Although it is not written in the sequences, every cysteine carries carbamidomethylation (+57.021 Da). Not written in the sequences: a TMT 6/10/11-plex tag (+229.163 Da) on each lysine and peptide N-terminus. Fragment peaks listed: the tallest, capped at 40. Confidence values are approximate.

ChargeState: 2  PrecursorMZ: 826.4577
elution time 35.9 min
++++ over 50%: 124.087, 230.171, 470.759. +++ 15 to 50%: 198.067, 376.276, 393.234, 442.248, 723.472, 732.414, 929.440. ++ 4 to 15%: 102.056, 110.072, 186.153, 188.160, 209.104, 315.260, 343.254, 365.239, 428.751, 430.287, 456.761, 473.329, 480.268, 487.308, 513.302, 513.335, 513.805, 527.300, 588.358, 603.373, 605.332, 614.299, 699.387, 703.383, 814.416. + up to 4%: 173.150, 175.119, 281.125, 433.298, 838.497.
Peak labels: 376.28 y(1) +K, 513.34 y(2) +H, 723.47 y(4) +PL, 838.50 y(5) +D, 343.25 b(1) +L, 430.29 b(2) +S, 487.31 b(3) +G, 699.39 b(5) +PD, 814.42 b(6) +D, 929.44 b(7) +D, 315.26 a(1), 110.07 imm(H), 230.17 whole tag
Match: LSGPDDDPLHK
Confidence in the match: confident
Runners-up: none
Modifications: only the fixed ones
Elemental formula: C67[13C]8H120N16[15N]2O23
Calculated monoisotopic mass: 1650.8983 Da
Mass error: +1.6 ppm
Matched intensity: 41%
Bond coverage: 8 of 10
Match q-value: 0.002
Protein's organism: Mus musculus
Precursor neutral mass: 1650.901 Da
Stretches of unproven order: P4-D5, P8-L9

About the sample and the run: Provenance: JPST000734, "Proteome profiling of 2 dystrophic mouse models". Material from Mus musculus was analysed. The enzyme used for digestion was trypsin. The instrument was Q Exactive, and the fragmentation method was HCD.